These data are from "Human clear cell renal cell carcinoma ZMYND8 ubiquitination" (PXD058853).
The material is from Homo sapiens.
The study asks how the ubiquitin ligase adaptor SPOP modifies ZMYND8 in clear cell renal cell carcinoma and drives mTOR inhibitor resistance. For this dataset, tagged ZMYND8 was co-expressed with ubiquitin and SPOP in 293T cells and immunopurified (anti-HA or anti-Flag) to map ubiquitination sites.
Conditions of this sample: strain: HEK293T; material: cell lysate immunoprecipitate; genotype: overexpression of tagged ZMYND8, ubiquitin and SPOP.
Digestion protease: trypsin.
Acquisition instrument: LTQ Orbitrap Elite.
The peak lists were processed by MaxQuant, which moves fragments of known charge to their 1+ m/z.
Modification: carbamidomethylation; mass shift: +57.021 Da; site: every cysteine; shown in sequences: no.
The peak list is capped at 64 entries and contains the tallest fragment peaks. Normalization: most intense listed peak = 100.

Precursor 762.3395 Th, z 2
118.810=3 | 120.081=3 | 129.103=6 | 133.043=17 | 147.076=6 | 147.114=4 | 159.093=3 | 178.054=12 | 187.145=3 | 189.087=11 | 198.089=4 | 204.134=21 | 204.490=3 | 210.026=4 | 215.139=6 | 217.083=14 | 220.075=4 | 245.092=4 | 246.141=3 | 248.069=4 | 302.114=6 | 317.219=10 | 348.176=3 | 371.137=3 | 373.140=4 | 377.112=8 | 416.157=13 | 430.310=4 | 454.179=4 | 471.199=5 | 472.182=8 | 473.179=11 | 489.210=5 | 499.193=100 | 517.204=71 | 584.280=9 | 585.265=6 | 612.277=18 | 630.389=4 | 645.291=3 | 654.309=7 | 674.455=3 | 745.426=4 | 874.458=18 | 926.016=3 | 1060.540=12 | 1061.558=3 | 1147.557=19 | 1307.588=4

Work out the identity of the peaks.
mz,ion
204.13,y2
1147.56,y10
874.46,y8
133.04,C(cam) immonium
217.08,b2
1060.54,y9
189.09,a2
317.22,y3
377.11,b3
654.31,y11^2
129.10,y1-H2O
1307.59,y11
430.31,y4
630.39,y6
147.11,y1
645.29,y11-H2O^2
159.09,W immonium

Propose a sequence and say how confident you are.
SECSWEDEALIGK
Reliability: firm, 99%

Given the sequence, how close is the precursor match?
Computed m/z 762.3378, giving +2.3 ppm error.

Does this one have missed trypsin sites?
No missed sites.

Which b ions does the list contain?
b2 and b3.

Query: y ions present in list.
y1, y2, y3, y4, y6, y8, y9, y10 and y11.